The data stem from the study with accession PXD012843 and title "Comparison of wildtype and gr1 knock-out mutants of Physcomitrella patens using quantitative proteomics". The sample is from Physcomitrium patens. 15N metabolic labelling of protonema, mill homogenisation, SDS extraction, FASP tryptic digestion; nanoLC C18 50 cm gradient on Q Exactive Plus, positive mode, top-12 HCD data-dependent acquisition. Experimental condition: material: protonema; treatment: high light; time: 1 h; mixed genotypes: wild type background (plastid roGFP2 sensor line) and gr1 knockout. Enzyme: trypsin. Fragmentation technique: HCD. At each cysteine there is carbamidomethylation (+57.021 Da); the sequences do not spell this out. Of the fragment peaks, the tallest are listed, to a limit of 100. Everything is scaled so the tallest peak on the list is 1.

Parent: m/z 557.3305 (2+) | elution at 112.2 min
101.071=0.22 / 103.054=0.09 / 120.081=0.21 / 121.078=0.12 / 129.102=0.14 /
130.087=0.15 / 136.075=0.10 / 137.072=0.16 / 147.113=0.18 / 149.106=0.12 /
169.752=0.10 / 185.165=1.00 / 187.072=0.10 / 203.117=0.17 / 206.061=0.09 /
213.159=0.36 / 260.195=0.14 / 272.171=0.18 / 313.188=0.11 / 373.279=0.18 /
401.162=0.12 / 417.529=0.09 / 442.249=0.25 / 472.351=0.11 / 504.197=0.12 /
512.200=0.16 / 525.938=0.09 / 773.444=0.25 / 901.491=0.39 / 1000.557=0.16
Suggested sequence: LVQDDAVLLK - 99%
Formula: C50H88N12O16
Calculated mass: 1112.6441 Da
Error: +2.1 ppm
Intensity explained: 66%
Bond coverage: 7 of 9
Protein match: Malic enzyme (LOC112288778, A9TV50)
Residues: 601-610
Taxon: Physcomitrium patens
Identified fragments: Imm-Q (101.071); y1-H2O (129.102); y1-NH3 (130.087); y1 (147.113); a2 (185.165); internal DA (187.072); b2 (213.159); y2 (260.195); y3 (373.279); internal DDAV (401.162); y8-H2O 2+ (442.249); y4 (472.351); y7 (773.444); y8 (901.491); y9 (1000.557)